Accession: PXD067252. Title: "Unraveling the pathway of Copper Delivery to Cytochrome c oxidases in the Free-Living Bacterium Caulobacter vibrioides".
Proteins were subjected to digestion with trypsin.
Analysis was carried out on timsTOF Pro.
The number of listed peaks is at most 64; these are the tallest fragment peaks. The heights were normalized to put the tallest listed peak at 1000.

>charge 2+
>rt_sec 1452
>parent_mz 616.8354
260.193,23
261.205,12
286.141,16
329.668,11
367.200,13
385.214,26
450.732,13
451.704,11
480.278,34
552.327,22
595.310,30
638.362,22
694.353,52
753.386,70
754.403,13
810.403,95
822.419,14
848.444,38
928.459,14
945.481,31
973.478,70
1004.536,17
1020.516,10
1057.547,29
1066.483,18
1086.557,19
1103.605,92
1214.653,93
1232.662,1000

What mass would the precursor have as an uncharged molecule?
The expression (m/z − 1.00728) × 2 evaluates to 1231.656 Da.

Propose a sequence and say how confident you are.
EVRPGVN[Deamidated]GYLK (99%)

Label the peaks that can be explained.
260.19  y(2)+
480.28  y(4)+
595.31  y(5)+
848.44  y(8)+
1004.54  y(9)+
1103.61  y(10)+
385.21  b(3)+
638.36  b(6)+
753.39  b(7)+
810.40  b(8)+
973.48  b(9)+
1086.56  b(10)+
367.20  b(3)-H2O+

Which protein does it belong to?
TonB-dependent receptor (CCNA_03574, A0A0H3CDQ6), residues 682 to 692.